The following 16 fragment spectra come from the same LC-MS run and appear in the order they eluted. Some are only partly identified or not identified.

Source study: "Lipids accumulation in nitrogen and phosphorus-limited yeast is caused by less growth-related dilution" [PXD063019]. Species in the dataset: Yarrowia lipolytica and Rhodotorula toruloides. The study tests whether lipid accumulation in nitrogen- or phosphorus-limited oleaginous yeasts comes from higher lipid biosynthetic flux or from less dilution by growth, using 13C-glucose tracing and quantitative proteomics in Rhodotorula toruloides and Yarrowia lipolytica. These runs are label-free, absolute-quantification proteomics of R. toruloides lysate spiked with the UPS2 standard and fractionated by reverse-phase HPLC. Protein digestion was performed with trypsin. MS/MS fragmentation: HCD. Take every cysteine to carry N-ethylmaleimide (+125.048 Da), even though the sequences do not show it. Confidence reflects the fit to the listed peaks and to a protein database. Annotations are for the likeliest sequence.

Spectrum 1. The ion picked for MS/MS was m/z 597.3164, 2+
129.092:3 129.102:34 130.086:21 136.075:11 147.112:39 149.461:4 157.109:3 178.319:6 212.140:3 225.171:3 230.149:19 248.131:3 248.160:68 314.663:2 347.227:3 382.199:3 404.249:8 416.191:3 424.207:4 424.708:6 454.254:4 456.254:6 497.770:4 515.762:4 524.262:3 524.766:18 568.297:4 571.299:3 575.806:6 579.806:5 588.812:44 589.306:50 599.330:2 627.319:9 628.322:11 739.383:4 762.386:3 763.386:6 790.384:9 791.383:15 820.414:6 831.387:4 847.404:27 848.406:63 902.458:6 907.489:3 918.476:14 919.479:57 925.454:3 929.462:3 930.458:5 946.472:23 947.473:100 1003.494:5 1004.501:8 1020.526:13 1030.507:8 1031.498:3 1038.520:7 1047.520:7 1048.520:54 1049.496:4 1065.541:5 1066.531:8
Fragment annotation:
  129.102 y1-H2O+
  130.086 y1-NH3+
  136.075 imm. Y
  147.112 y1+
  230.149 y2-H2O+
  248.160 y2+
  347.227 y3+
  404.249 y4+
  424.207 b8++
  456.254 b4+
  524.262 b10++
  627.319 b6+
  762.386 a7+
  790.384 b7+
  847.404 b8+
  918.476 a9+
  946.472 b9+
  1047.520 b10+
Top candidate: RLGENGYGVTK
Confidence in the match: 99%
Mods: none

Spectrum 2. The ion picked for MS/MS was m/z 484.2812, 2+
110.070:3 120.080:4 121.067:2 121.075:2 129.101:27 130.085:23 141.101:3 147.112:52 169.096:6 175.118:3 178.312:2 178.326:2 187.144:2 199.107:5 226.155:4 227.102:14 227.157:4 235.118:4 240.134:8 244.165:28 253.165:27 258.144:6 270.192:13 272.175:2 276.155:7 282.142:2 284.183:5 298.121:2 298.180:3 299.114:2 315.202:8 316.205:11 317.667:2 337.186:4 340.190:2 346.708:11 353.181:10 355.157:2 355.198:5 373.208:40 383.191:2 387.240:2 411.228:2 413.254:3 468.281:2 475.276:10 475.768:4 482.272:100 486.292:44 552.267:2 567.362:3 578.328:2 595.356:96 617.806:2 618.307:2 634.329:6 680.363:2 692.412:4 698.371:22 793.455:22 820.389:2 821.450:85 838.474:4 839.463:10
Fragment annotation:
  129.101 y1-H2O+
  130.085 y1-NH3+
  147.112 y1+
  199.107 int PE-CO
  227.102 int PE
  253.165 b2-NH3+
  258.144 y2-H2O+
  270.192 b2+
  276.155 y2+
  298.180 b5++
  346.708 b6++
  355.198 y3-H2O+
  373.208 y3+
  411.228 b7++
  468.281 y4-H2O+
  475.276 p-H2O++
  475.768 p-NH3++
  482.272 b4+
  486.292 y4+
  552.267 int PDLPE
  567.362 a5+
  578.328 b5-NH3+
  595.356 b5+
  680.363 y6-H2O+
  692.412 b6+
  698.371 y6+
  793.455 a7+
  821.450 b7+
Top candidate: LRPDLPEK
Confidence in the match: 99%
Mods: none

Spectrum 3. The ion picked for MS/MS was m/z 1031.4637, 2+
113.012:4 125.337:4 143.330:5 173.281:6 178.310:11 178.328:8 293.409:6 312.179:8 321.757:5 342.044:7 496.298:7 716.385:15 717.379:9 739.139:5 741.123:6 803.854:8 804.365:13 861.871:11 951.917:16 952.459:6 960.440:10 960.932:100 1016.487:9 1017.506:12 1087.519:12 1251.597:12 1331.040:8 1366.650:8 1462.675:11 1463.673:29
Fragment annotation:
  312.179 y2+
  496.298 y4+
  716.385 y6+
  803.854 y16++
  951.917 y19-NH3++
  960.440 y19++
  1016.487 y10+
  1087.519 y11+
  1462.675 y14+
Top candidate: AAPTDGSPDYAGGADGYAIHR
Confidence in the match: 90%
Mods: none

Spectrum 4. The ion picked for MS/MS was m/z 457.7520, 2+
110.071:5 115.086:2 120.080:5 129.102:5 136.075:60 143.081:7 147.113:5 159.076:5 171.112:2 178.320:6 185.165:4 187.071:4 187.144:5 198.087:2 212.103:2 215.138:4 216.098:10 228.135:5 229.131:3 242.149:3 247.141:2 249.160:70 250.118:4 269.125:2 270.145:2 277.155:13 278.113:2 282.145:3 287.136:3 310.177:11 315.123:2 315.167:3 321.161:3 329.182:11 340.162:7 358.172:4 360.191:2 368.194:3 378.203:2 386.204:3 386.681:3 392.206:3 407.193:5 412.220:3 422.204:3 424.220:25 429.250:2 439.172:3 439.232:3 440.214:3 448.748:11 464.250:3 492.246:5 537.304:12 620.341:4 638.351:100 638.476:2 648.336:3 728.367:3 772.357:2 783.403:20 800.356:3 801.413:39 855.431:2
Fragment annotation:
  129.102 y1-H2O+
  136.075 imm. Y
  147.113 y1+
  187.144 int TI-CO
  215.138 int TI
  228.135 int IN
  249.160 a2+
  250.118 int NY-CO
  277.155 b2+
  278.113 int NY
  310.177 y2+
  329.182 int TIN
  360.191 b3-H2O+
  378.203 b3+
  392.206 y6-H2O++
  407.193 y3-NH3+
  424.220 y3+
  448.748 p-H2O++
  492.246 int YTIN
  537.304 y4+
  620.341 y5-H2O+
  638.351 y5+
  783.403 y6-H2O+
  801.413 y6+
Top candidate: LYTINYK
Confidence in the match: 99%
Mods: none

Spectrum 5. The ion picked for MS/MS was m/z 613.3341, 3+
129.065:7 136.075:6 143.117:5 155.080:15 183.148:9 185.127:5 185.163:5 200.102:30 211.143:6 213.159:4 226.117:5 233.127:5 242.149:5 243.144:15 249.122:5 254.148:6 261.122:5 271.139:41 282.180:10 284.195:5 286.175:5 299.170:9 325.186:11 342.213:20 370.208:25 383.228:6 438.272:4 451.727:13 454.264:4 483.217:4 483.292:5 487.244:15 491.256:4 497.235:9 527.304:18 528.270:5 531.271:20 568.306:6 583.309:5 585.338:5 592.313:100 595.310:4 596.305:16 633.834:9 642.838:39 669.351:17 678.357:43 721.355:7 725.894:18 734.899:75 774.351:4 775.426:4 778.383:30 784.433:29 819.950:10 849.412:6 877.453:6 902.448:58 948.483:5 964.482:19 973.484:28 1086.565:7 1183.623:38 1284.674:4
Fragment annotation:
  129.065 b2+
  136.075 imm. Y
  183.148 int PI-CO
  185.127 int IA
  185.163 int VI-CO
  200.102 b3+
  211.143 int PI
  213.159 int VI
  242.149 int AAV
  243.144 a4+
  271.139 b4+
  282.180 int PIA
  284.195 int AVI
  286.175 int IAT
  299.170 int GAAV
  342.213 a5+
  370.208 b5+
  383.228 int IATP
  451.727 y7++
  483.292 b6+
  487.244 y8++
  527.304 y4+
  583.309 y10-H2O++
  592.313 y10++
  633.834 y11-H2O++
  642.838 y11++
  669.351 y12-H2O++
  678.357 y12++
  725.894 y13-H2O++
  734.899 y13++
  775.426 y14-H2O++
  784.433 y14++
  819.950 y15++
  902.448 y7+
  973.484 y8+
  1086.565 y9+
  1183.623 y10+
  1284.674 y11+
Top candidate: AGAAVIATPIAPYDHSRK
Confidence in the match: 99%
Mods: none
Likely co-fragmented peptide: YPSVWTTQSR/2 at m/z 612.80, with b2+ 261.122, y4+ 491.256, y6+ 778.383, y7+ 877.453, y8+ 964.482

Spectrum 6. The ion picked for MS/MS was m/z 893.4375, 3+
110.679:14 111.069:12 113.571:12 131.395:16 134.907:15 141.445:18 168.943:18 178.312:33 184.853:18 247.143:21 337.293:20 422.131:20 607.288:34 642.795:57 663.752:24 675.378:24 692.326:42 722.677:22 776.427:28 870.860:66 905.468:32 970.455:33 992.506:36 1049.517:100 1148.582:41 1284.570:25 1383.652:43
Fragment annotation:
  247.143 int VF
  642.795 b14++
  675.378 y7+
  692.326 b15++
  776.427 y8+
  905.468 y9+
  970.455 b10+
  992.506 y10+
  1049.517 y11+
  1148.582 y12+
  1284.570 b14+
  1383.652 b15+
Top candidate: RLEGAGAEGEGEGAVFVGSETGSSAVVR
Confidence in the match: 90%
Mods: none

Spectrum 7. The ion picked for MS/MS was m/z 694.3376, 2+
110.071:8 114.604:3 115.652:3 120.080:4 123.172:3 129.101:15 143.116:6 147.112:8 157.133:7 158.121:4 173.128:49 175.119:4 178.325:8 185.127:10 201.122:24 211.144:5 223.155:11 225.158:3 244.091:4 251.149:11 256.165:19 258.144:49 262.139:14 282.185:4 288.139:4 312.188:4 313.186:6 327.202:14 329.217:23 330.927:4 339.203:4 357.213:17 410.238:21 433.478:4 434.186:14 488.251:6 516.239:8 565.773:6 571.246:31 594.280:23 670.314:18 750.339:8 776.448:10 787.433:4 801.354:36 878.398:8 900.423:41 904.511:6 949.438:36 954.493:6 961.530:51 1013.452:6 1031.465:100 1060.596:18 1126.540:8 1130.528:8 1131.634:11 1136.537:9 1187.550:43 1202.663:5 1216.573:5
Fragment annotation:
  110.071 imm. H
  129.101 y1-H2O+
  147.112 y1+
  173.128 a2+
  201.122 b2+
  258.144 b3+
  262.139 y2+
  288.139 int GVM
  329.217 a4+
  339.203 b4-H2O+
  357.213 b4+
  434.186 y4+
  488.251 b5+
  516.239 y9++
  565.773 y10++
  571.246 y5+
  594.280 y11++
  670.314 y6+
  801.354 y7+
  900.423 y8+
  954.493 b9+
  1013.452 y9-H2O+
  1031.465 y9+
  1126.540 b11+
  1130.528 y10+
  1187.550 y11+
Top candidate: SLGVMVMVHGDDK
Confidence in the match: 99%
Mods: none

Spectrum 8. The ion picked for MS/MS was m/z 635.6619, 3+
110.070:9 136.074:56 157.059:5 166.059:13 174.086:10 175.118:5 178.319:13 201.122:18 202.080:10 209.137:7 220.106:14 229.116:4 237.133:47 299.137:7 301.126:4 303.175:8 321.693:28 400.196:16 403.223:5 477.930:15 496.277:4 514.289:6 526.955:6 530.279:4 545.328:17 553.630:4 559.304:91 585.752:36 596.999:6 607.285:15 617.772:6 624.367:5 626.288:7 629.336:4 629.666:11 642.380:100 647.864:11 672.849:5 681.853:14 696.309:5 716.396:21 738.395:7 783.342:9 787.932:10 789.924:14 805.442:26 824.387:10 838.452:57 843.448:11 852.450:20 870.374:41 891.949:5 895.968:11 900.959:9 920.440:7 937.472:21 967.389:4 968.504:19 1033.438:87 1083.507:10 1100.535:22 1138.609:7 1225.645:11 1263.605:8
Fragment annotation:
  110.070 imm. H
  136.074 imm. Y
  174.086 a2+
  201.122 int SL
  202.080 b2+
  229.116 int EV
  321.693 y6++
  403.223 y7++
  496.277 int PPTSL
  545.328 y5+
  624.367 y6-H2O+
  642.380 y6+
  672.849 y12-H2O++
  681.853 y12++
  738.395 y13++
  787.932 y14++
  805.442 y7+
  824.387 b8+
  843.448 y15-H2O++
  852.450 y15++
  895.968 y16++
  920.440 b9-NH3+
  937.472 b9+
  968.504 y8+
  1083.507 b10-NH3+
  1100.535 b10+
  1138.609 y10+
  1225.645 y11+
  1263.605 b11+
Top candidate: NSEVIHSGIYYPPTSLK
Confidence in the match: 99%
Mods: none
Likely co-fragmented peptide: VHYSSMFDAGR/2 at m/z 635.29, with y1+ 175.118, b2+ 237.133, y3+ 303.175, b3+ 400.196, y6+ 696.309, y7+ 783.342, y8+ 870.374, b8+ 967.389, y9+ 1033.438

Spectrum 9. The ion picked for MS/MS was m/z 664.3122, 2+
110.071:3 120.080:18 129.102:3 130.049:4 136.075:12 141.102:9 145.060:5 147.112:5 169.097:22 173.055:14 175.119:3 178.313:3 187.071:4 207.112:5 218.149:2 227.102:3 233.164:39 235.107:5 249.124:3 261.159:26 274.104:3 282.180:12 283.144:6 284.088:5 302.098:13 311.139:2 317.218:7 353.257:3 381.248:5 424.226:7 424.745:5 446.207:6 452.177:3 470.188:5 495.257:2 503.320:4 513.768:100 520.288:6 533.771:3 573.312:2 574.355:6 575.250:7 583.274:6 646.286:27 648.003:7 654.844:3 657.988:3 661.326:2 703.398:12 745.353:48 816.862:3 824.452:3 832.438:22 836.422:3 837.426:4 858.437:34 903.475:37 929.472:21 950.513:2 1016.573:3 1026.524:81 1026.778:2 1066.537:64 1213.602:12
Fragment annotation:
  129.102 y1-H2O+
  141.102 int PA-CO
  145.060 a2+
  147.112 y1+
  169.097 int PA
  173.055 b2+
  187.071 int GE
  218.149 y2+
  227.102 int EP
  274.104 a3+
  282.180 int PAI
  284.088 b3-H2O+
  302.098 b3+
  381.248 int PAIV
  446.207 y3+
  452.177 b5-H2O+
  470.188 b5+
  513.768 y9++
  575.250 y4+
  583.274 b6+
  646.286 y5+
  745.353 y6+
  858.437 y7+
  929.472 y8+
  1026.524 y9+
Top candidate: DGEPAIVAECAK
Confidence in the match: 99%
Mods: only the fixed ones

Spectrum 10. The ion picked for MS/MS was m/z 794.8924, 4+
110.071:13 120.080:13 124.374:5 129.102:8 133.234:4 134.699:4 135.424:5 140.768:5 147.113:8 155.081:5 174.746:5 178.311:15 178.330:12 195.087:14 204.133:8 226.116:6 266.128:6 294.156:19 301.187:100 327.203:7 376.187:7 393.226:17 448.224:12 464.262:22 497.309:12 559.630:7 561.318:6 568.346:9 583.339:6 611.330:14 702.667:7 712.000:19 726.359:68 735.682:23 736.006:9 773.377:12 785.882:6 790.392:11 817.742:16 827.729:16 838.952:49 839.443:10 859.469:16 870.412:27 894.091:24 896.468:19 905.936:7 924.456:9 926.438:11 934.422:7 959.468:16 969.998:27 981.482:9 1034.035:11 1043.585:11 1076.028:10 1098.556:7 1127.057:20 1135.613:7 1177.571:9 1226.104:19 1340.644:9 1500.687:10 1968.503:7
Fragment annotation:
  110.071 imm. H
  120.080 imm. F
  129.102 y1-H2O+
  147.113 y1+
  155.081 int PG
  195.087 b2+
  204.133 y2+
  294.156 b3+
  301.187 y3+
  327.203 int GVVA
  393.226 b4+
  464.262 b5+
  497.309 y5+
  559.630 y15+++
  568.346 y6+
  583.339 a6+
  611.330 b6+
  712.000 b19+++
  726.359 b7+
  735.682 b20+++
  773.377 b21+++
  790.392 p-H2O++++
  817.742 y22+++
  827.729 b22+++
  838.952 y15++
  859.469 y8+
  870.412 b23+++
  894.091 b24+++
  896.468 y16++
  924.456 b9+
  926.438 b25+++
  934.422 b17++
  959.468 b26+++
  969.998 y17++
  981.482 b10+
  1034.035 y18++
  1043.585 y10+
  1098.556 y19++
  1127.057 y20++
  1177.571 y21++
  1226.104 y22++
  1340.644 b24++
  1500.687 b14+
Top candidate: HGVVAFDPTGEQFDPNRHEALYQAPVPGK
Confidence in the match: 99%
Mods: none

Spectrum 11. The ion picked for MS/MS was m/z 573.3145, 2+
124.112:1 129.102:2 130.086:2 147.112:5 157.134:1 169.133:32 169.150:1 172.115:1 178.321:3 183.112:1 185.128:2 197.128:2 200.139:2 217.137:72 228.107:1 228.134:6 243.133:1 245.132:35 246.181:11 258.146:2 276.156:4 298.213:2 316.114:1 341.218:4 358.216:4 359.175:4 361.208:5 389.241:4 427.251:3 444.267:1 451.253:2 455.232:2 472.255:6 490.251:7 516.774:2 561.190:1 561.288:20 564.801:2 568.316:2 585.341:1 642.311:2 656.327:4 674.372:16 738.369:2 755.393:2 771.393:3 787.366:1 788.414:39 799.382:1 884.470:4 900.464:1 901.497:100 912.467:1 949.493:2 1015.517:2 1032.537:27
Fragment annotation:
  129.102 y1-H2O+
  130.086 y1-NH3+
  147.112 y1+
  157.134 int LA-CO
  185.128 int LA
  200.139 int LN-CO
  217.137 a2+
  228.134 int LN
  245.132 b2+
  246.181 y2+
  316.114 int AED
  341.218 int LNL
  358.216 b3+
  359.175 int MLN
  361.208 y3+
  444.267 a4+
  451.253 y8++
  455.232 b4-NH3+
  472.255 b4+
  490.251 y4+
  516.774 y9++
  561.288 y5+
  564.801 p-NH3++
  568.316 b5-NH3+
  585.341 b5+
  674.372 y6+
  771.393 y7-NH3+
  788.414 y7+
  884.470 y8-NH3+
  901.497 y8+
  1015.517 y9-NH3+
  1032.537 y9+
Top candidate: IMLNLAEDVK
Confidence in the match: 99%
Mods: none

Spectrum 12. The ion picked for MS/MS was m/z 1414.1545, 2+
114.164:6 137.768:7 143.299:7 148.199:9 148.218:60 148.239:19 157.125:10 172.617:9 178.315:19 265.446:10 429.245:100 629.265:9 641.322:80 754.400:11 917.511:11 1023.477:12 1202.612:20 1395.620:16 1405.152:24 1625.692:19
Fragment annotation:
  429.245 y4+
  641.322 y6+
  754.400 y7+
  1202.612 y11+
  1395.620 b14+
  1405.152 p-H2O++
  1625.692 b16+
Top candidate: SSFFTGSAHTLGSDETPSTYIPDPNAK
Confidence in the match: 60%

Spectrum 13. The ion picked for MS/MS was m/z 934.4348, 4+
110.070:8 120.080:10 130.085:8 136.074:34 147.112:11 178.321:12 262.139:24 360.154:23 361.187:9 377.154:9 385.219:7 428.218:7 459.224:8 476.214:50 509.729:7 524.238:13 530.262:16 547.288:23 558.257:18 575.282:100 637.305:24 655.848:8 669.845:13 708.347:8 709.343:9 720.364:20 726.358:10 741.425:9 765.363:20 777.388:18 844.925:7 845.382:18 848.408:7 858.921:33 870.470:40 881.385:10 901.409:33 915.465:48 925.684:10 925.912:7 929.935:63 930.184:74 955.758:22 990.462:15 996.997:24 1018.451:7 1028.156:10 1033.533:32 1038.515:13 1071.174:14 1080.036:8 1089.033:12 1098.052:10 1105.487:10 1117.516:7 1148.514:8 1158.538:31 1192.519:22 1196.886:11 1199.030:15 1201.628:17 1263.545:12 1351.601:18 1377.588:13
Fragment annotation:
  110.070 imm. H
  120.080 imm. F
  130.085 y1-NH3+
  136.074 imm. Y
  147.112 y1+
  262.139 y2+
  360.154 int NASS
  385.219 b3+
  509.729 y8++
  524.238 y4+
  669.845 b12++
  720.364 b13++
  741.425 b7+
  777.388 b14++
  845.382 y21+++
  848.408 b22+++
  858.921 b15++
  870.470 b8+
  881.385 y7+
  901.409 y23+++
  915.465 b16++
  929.935 p-H2O++++
  930.184 p-NH3++++
  955.758 y24+++
  990.462 b26+++
  996.997 b17++
  1018.451 y8+
  1028.156 b27+++
  1033.533 b9+
  1038.515 b18-H2O++
  1071.174 b28+++
  1089.033 b19-H2O++
  1098.052 b19++
  1105.487 y9+
  1117.516 y29+++
  1148.514 y19++
  1158.538 b30+++
  1192.519 y10+
  1196.886 b31+++
  1199.030 y20++
  1201.628 b11+
  1263.545 y11+
  1351.601 y23++
  1377.588 y12+
Top candidate: RIDTLAAEYPAHTNYLYTTYNASSHDIEFDDK
Confidence in the match: 99%
Mods: none

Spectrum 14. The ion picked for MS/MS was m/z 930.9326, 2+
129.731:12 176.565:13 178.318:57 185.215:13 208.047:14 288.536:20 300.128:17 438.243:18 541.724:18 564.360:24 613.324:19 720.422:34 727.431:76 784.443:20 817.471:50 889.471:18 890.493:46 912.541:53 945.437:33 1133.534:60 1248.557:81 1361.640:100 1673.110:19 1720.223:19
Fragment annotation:
  300.128 b3+
  613.324 b6+
  945.437 y8+
  1133.534 y10+
  1248.557 y11+
  1361.640 y12+
Top candidate: GQNSLLDSTSNTFDSFK
Confidence in the match: 90%
Mods: none

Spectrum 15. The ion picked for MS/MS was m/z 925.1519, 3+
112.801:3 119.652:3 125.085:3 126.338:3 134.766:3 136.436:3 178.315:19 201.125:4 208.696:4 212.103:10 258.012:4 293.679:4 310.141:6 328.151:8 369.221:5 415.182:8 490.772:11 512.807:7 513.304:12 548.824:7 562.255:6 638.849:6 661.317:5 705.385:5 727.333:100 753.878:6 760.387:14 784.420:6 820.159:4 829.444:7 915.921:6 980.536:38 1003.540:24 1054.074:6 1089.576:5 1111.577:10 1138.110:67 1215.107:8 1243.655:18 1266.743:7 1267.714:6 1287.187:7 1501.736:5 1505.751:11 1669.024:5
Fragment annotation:
  201.125 b2+
  369.221 y3+
  490.772 y9++
  784.420 y7+
  829.444 y24+++
  980.536 y9+
  1003.540 y19++
  1054.074 y20++
  1089.576 y21++
  1111.577 y10+
  1138.110 y22++
  1243.655 y24++
  1287.187 y25++
Top candidate: SLSPNPATPSRPSASLVMPVAAWSPPR
Confidence in the match: 90%
Mods: none

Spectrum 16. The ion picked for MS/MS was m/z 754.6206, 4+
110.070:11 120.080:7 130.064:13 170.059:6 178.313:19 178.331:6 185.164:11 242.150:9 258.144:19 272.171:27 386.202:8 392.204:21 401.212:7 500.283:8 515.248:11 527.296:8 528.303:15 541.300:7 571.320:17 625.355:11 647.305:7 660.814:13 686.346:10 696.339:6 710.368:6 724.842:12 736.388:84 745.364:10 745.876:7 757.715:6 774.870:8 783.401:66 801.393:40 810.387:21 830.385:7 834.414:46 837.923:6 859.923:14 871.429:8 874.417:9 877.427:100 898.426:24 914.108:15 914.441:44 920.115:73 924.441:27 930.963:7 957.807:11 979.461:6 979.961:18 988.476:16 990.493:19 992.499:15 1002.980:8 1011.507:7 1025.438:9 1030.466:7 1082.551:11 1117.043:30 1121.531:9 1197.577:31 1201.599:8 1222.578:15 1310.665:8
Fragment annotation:
  110.070 imm. H
  242.150 int LQ
  258.144 b3+
  272.171 y2+
  386.202 b4+
  392.204 y7++
  401.212 y3+
  500.283 y4+
  515.248 b5+
  571.320 y5+
  686.346 y6+
  745.364 b7+
  757.715 y20+++
  783.401 y7+
  801.393 y21+++
  834.414 y22+++
  837.923 y15++
  877.427 y23+++
  898.426 y8+
  920.115 y24+++
  957.807 y25+++
  992.499 y18++
  1002.980 b18++
  1011.507 y9+
  1082.551 y10+
  1117.043 b20++
  1197.577 y11+
  1201.599 y21++
  1310.665 y12+
Top candidate: SGLQEVMMRPPDLNHLDALDPDAVEPR
Confidence in the match: 99%
Mods: none